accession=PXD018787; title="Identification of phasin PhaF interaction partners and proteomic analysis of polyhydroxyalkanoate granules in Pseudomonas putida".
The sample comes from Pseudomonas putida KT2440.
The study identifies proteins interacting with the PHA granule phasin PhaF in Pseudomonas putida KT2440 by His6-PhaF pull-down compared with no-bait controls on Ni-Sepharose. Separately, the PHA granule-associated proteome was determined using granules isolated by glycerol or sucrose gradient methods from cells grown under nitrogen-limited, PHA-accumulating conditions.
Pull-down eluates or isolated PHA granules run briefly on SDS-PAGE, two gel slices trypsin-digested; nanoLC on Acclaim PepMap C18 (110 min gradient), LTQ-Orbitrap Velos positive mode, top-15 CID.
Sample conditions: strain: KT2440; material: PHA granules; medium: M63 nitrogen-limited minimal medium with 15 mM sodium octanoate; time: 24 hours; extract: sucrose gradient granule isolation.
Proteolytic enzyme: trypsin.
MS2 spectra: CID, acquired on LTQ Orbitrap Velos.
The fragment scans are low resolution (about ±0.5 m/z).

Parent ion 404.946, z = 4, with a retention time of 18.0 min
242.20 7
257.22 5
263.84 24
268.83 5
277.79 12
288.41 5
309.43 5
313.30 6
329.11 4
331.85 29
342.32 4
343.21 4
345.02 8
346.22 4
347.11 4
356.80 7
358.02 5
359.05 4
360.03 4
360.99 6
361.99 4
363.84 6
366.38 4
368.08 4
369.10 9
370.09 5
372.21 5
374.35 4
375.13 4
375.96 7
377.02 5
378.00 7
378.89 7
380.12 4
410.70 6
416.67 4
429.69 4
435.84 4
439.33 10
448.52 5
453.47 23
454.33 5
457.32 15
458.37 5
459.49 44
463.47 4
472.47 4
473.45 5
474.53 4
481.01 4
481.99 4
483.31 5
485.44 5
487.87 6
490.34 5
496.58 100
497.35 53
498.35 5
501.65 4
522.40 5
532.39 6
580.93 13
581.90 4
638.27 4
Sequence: IQAGSPAPEKHEDTH (very high, 99%)
Calculated mass: 1615.7590 Da; Intensity explained: 46%; Backbone bonds with an ion: 7 of 14; From protein: Translational regulator CsrA (csrA, Q88G93); Precursor neutral mass: 1615.755 Da
Fragment annotation:
mz,ion
242.20,b2
257.22,y2
277.79,b6²⁺
331.85,y8³⁺
372.21,y3
439.33,b5-H2O or y7-H2O²⁺
453.47,y13-H2O³⁺
457.32,b5
458.37,b5 M+1
459.49,y13³⁺
496.58,y8²⁺
580.93,y10²⁺
638.27,y5